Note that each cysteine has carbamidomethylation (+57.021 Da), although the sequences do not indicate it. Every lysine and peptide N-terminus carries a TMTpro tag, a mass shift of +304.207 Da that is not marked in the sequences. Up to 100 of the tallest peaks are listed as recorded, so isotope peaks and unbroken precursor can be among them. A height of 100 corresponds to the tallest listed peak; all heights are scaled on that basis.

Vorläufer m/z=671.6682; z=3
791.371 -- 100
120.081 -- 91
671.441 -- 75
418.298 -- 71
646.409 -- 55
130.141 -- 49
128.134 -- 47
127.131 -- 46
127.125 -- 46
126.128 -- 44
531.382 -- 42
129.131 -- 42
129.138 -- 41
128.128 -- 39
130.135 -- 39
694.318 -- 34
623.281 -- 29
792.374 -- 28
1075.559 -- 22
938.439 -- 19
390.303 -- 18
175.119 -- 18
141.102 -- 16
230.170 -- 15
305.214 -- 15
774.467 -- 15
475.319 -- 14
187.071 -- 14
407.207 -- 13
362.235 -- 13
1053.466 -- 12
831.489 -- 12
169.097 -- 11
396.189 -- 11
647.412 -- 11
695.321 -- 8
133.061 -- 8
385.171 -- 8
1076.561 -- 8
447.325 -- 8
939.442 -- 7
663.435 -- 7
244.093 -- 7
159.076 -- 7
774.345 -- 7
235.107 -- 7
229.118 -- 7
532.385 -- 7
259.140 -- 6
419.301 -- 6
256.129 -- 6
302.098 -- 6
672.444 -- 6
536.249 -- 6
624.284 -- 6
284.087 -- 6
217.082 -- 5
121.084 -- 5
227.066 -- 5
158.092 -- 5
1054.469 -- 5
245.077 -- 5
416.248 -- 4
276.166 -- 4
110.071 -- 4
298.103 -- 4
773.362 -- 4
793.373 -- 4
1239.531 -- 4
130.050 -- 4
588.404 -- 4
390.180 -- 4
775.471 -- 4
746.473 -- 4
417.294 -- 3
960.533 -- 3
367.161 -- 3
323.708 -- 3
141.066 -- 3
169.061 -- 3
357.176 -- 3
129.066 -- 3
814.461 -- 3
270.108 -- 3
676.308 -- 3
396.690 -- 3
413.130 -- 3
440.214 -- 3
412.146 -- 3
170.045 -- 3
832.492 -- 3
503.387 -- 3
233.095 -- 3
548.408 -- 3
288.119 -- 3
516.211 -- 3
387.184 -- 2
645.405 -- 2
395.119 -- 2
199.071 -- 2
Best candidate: ILDQGEDFPASEMTR
ID confidence: 0.99
PTMs: only the fixed ones
Matched intensity: 86%
Taxon: Homo sapiens
Precursor neutral mass: 2011.983 Da
Order not shown by the fragments: none
Fragment annotation: [(175.119, "y1"), (276.166, "y2"), (407.207, "y3"), (536.249, "y4"), (623.281, "y5"), (694.318, "y6"), (791.371, "y7"), (396.189, "y7²⁺"), (938.439, "y8"), (1053.466, "y9"), (1239.531, "y11"), (418.298, "b1"), (531.382, "b2"), (646.409, "b3"), (774.467, "b4"), (831.489, "b5"), (960.533, "b6"), (1075.559, "b7"), (158.092, "y1-NH3"), (259.140, "y2-NH3"), (390.180, "y3-NH3"), (676.308, "y6-H2O"), (773.362, "y7-H2O"), (774.345, "y7-NH3"), (387.184, "y7-H2O²⁺"), (814.461, "b5-NH3"), (390.303, "a1"), (503.387, "a2"), (746.473, "a4"), (141.066, "int AS-H2O"), (141.102, "int PA-CO"), (159.076, "int AS"), (169.061, "int GE-H2O"), (169.097, "int PA"), (187.071, "int GE"), (199.071, "int SE-H2O"), (217.082, "int SE"), (227.066, "int ED-H2O"), (229.118, "int LD"), (233.095, "int MT"), (244.093, "int DQ"), (245.077, "int ED"), (256.129, "int PAS"), (270.108, "int ASE-H2O"), (284.087, "int GED-H2O"), (288.119, "int ASE"), (302.098, "int GED"), (357.176, "int LDQ"), (385.171, "int PASE"), (516.211, "int PASEM"), (120.081, "F immonium"), (305.214, "tag ion"), (126.128, "reporter ion"), (127.125, "reporter ion"), (127.131, "reporter ion"), (128.128, "reporter ion"), (128.134, "reporter ion"), (129.131, "reporter ion"), (129.138, "reporter ion"), (130.135, "reporter ion"), (130.141, "reporter ion"), (121.084, "F immonium isotope"), (396.690, "y7²⁺ isotope"), (419.301, "b1 isotope"), (532.385, "b2 isotope"), (624.284, "y5 isotope"), (647.412, "b3 isotope"), (695.321, "y6 isotope"), (775.471, "b4 isotope"), (792.374, "y7 isotope"), (793.373, "y7 2nd isotope"), (832.492, "b5 isotope"), (939.442, "y8 isotope"), (1054.469, "y9 isotope"), (1076.561, "b7 isotope")]

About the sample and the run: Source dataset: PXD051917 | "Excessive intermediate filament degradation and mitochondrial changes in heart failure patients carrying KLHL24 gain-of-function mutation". The biological material was derived from Homo sapiens. Proteolytic enzyme: trypsin. Instrument: Orbitrap Exploris 480, HCD.